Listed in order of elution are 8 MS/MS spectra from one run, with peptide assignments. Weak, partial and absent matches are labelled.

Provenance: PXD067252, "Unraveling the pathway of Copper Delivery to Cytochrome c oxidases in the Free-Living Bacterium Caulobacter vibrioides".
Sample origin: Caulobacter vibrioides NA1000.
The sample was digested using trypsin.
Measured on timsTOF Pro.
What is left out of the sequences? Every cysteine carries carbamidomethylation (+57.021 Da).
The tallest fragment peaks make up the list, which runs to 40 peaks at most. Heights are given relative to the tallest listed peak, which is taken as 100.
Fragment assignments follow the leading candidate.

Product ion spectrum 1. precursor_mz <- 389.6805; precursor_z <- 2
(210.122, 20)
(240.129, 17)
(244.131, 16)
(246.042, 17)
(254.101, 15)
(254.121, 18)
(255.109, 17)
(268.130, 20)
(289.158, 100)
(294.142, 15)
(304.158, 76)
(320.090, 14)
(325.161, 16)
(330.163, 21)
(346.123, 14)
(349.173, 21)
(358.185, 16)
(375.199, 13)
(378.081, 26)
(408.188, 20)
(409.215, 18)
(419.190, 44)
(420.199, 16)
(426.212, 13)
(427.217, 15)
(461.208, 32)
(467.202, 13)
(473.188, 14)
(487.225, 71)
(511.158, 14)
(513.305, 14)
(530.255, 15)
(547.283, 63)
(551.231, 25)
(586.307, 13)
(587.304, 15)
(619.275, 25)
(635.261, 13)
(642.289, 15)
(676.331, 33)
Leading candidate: unknown

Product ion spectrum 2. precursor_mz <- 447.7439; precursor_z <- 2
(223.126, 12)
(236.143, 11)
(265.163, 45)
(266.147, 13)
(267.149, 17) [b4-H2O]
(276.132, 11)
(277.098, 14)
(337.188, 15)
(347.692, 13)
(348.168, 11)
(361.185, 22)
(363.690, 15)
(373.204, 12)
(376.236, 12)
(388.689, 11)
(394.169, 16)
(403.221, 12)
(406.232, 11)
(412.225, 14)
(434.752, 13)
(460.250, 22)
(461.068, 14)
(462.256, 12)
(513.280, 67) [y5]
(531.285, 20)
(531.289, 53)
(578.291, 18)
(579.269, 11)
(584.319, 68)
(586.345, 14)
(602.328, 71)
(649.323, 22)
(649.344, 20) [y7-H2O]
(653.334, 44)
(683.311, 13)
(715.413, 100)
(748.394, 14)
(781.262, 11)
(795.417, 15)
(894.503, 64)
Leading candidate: GLGGPPSPGR
Certainty: tentative, 60%

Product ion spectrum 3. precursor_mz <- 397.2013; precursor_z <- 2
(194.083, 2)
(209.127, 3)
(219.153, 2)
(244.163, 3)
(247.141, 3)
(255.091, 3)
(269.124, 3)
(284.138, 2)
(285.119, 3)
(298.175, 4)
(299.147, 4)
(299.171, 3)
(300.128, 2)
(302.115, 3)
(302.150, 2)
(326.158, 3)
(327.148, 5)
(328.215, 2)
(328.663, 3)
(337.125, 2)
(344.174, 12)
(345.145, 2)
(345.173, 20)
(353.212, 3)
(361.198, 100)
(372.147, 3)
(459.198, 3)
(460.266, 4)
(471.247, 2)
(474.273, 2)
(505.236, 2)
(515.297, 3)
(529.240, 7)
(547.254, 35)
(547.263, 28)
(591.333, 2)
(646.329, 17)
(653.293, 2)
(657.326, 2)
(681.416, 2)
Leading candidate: unassigned

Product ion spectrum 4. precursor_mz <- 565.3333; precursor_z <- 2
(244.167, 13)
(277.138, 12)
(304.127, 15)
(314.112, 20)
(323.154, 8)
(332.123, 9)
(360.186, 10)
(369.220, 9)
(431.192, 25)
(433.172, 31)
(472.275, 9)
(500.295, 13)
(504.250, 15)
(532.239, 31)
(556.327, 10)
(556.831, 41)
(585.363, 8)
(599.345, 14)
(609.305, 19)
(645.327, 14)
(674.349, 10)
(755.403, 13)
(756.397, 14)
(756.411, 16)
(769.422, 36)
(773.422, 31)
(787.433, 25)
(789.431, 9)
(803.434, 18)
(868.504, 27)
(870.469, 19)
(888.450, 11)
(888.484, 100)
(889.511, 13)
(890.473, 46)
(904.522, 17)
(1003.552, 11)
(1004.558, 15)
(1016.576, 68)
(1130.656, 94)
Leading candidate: no reliable match

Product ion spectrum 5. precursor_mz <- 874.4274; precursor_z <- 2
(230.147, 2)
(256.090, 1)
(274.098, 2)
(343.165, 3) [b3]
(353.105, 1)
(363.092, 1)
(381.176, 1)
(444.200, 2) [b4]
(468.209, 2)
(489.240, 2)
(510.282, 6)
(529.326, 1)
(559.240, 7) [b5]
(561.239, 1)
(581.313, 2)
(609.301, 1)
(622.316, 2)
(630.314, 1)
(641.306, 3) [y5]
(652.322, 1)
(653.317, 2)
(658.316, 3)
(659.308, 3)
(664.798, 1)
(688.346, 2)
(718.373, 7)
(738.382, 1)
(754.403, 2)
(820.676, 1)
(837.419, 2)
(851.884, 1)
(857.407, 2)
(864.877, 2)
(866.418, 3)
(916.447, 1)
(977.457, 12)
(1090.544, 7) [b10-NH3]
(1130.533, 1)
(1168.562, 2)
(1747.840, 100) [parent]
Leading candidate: DVQTDAHLARFDGFR
Certainty: tentative, 55%

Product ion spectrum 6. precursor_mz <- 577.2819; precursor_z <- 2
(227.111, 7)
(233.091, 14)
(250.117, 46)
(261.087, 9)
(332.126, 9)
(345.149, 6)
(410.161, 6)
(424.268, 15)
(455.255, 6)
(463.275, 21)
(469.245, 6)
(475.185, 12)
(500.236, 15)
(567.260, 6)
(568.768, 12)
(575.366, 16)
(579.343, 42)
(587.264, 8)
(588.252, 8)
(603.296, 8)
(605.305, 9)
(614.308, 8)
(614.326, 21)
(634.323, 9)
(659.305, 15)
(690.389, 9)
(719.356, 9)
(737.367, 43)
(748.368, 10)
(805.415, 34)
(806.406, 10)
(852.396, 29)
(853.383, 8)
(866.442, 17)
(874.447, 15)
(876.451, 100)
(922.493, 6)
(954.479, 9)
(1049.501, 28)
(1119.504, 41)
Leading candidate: no confident match

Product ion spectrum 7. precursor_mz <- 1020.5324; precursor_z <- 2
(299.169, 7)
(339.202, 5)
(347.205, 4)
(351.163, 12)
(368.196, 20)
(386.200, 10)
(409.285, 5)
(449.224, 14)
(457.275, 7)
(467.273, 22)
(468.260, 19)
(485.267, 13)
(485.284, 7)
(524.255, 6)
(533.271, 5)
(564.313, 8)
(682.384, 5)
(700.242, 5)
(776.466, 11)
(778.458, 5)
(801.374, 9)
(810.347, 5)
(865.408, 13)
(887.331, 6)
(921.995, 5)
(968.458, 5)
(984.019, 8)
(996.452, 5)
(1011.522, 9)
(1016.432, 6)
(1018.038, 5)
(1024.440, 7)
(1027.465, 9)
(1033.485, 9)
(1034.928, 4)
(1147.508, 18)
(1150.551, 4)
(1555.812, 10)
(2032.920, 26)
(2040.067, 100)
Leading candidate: none found

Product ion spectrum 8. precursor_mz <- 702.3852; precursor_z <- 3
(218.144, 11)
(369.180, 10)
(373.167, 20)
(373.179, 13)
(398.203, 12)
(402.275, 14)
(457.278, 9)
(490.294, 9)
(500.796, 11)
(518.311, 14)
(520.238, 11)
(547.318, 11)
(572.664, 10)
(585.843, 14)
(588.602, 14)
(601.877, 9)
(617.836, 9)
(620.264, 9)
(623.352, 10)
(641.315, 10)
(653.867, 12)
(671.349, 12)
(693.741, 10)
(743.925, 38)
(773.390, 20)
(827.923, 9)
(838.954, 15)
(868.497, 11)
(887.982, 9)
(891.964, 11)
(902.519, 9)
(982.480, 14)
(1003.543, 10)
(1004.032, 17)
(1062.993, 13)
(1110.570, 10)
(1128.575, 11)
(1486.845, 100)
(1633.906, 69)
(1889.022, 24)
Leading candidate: unknown